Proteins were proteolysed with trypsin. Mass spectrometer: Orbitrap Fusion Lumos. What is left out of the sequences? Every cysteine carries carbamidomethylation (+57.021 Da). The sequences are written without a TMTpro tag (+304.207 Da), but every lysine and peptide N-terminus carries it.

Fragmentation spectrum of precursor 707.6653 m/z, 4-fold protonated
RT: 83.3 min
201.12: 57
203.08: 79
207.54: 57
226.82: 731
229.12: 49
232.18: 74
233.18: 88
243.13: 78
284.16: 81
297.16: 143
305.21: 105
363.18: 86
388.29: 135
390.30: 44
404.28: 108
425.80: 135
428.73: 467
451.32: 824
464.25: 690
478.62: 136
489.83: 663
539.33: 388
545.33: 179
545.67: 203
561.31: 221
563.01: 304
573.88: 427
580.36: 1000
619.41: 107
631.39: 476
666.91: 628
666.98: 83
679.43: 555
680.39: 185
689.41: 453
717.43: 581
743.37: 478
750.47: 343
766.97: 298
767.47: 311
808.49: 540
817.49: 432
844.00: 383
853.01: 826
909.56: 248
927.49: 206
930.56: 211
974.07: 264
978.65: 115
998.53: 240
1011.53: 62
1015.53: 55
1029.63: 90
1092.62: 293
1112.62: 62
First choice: LKQPAN[+0.9840]ATVTAIEMAVEK (99%)
PTMs: deamidation on N6
Precursor mass error: -0.9 ppm
Share of listed intensity explained: 60%
Cleavages seen: 15 of 17
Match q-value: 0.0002
Precursor neutral mass: 2826.632 Da
Stretches of unproven order: L1-K2, P4-A5
Peaks accounted for: 201.12 -> internal TV, 203.08 -> internal MA, 229.12 -> internal VE, 243.13 -> internal IE, 297.16 -> internal QPA, 305.21 -> tag ion, 390.30 -> a(1)+, 425.80 -> b(2)++, 451.32 -> y(1)+, 489.83 -> b(3)++, 573.88 -> b(5)++, 580.36 -> y(2)+, 631.39 -> b(6)++, 666.91 -> b(7)++, 679.43 -> y(3)+, 717.43 -> b(8)++, 750.47 -> y(4)+, 766.97 -> b(9)++, 767.47 -> b(9)++ 13C, 808.49 -> b(10)-H2O++, 817.49 -> b(10)++, 844.00 -> b(11)-H2O++, 853.01 -> b(11)++, 909.56 -> b(12)++, 974.07 -> b(13)++, 978.65 -> b(3)+